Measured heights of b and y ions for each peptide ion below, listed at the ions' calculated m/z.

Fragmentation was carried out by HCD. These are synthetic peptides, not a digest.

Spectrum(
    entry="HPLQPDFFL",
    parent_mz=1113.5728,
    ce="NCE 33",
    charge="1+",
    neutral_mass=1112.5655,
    masses=np.array([235.119, 279.170, 348.203, 426.239, 476.262, 638.318, 688.341, 766.377, 835.410, 976.514, 982.478]),
    heights=np.array([100, 9, 30, 4, 78, 44, 5, 16, 6, 10, 15]),
    ann=["b2", "y2", "b3", "y3", "b4", "y5", "b6", "y6", "b7", "y8", "b8"]
)

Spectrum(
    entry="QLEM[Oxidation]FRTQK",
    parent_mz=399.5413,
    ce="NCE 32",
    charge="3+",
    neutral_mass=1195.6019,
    masses=np.array([147.113, 242.150, 266.664, 275.171, 340.198, 376.219, 411.202, 413.716, 461.726, 478.237, 525.755, 532.320, 534.779, 679.389, 826.424, 922.445, 955.467]),
    heights=np.array([100, 6, 17, 11, 68, 29, 3, 72, 17, 86, 33, 28, 12, 68, 12, 3, 5]),
    ann=["y1", "b2", "y4++", "y2", "y5++", "y3", "b6++", "y6++", "b7++", "y7++", "b8++", "y4", "y8++", "y5", "y6", "b7", "y7"]
)

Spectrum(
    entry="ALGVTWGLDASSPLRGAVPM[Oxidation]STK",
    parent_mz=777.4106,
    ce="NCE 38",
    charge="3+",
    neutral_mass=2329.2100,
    masses=np.array([147.113, 185.128, 242.150, 248.160, 335.193, 341.218, 442.266, 482.228, 579.281, 630.342, 673.858, 709.377, 766.891, 791.423, 806.408, 823.433, 851.943, 913.478, 944.983, 995.507, 1042.036, 1172.646, 1259.678, 1346.710, 1532.774]),
    heights=np.array([25, 69, 100, 22, 28, 8, 5, 4, 51, 3, 6, 12, 8, 6, 4, 5, 16, 7, 6, 3, 3, 5, 3, 4, 4]),
    ann=["y1", "b2", "b3", "y2", "y3", "b4", "b5", "y4", "y5", "y12++", "y13++", "y14++", "y15++", "b16++", "y8", "y16++", "y17++", "b9", "y18++", "y19++", "b21++", "y11", "y12", "y13", "y15"]
)

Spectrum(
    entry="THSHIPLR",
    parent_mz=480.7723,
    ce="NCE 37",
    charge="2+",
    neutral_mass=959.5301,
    masses=np.array([175.119, 239.114, 288.203, 326.146, 361.719, 385.256, 430.248, 463.205, 498.340, 576.289, 635.399, 722.431]),
    heights=np.array([65, 64, 4, 12, 2, 71, 7, 5, 25, 2, 43, 100]),
    ann=["y1", "b2", "y2", "b3", "y6++", "y3", "y7++", "b4", "y4", "b5", "y5", "y6"]
)